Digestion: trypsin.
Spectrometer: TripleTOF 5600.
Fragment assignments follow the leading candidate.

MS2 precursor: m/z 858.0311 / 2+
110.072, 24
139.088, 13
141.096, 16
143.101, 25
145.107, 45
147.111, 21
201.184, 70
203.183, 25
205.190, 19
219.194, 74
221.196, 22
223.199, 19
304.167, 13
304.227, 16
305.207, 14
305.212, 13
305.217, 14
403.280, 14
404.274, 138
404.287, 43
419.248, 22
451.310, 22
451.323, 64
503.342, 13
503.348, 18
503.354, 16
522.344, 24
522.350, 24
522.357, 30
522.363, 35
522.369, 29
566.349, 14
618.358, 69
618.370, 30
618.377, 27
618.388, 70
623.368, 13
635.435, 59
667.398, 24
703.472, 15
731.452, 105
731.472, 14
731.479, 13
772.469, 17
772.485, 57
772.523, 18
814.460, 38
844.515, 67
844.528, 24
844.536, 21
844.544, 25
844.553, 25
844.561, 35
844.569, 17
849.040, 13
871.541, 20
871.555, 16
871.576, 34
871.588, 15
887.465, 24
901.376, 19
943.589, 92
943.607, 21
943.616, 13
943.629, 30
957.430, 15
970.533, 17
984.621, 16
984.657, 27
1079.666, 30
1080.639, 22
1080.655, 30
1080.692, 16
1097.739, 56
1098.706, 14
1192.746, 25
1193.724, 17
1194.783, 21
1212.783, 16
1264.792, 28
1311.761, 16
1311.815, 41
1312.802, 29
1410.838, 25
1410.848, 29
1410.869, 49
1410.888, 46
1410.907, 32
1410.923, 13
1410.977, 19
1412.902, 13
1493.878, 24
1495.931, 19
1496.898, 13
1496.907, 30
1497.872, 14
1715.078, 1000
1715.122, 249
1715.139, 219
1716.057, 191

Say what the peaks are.
m/z 451.323: y1 +K[iTRAQ8plex]
m/z 522.357: y2 +A
m/z 635.435: y3 +I
m/z 772.485: y4 +H
m/z 871.576: y5 +V
m/z 984.657: y6 +I
m/z 1097.739: y7 +L
m/z 1212.783: y8 +D
m/z 1311.815: y9 +V
m/z 404.287: b1 +[iTRAQ8plex]-V
m/z 503.348: b2 +V
m/z 618.377: b3 +D
m/z 731.452: b4 +L
m/z 844.544: b5 +I
m/z 943.616: b6 +V
m/z 1080.655: b7 +H
m/z 1264.792: b9 +IA
m/z 1080.692: y7-NH3
m/z 849.040: p-H2O++
m/z 110.072: immonium H
m/z 305.212: intact tag

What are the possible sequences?
[iTRAQ8plex]-VVDLIVHIAK[iTRAQ8plex], probability 99%

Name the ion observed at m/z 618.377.
m/z 618.377, ion b3, the first 3 residues (VVD), charge 1+.

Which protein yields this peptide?
Glyceraldehyde-3-phosphate dehydrogenase (Ahy_A03g014022, A0A445DWQ9), residues 326 to 335 (other genes whose proteins hold it: 1).

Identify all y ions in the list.
y1, y2, y3, y4, y5, y6, y7, y8 and y9.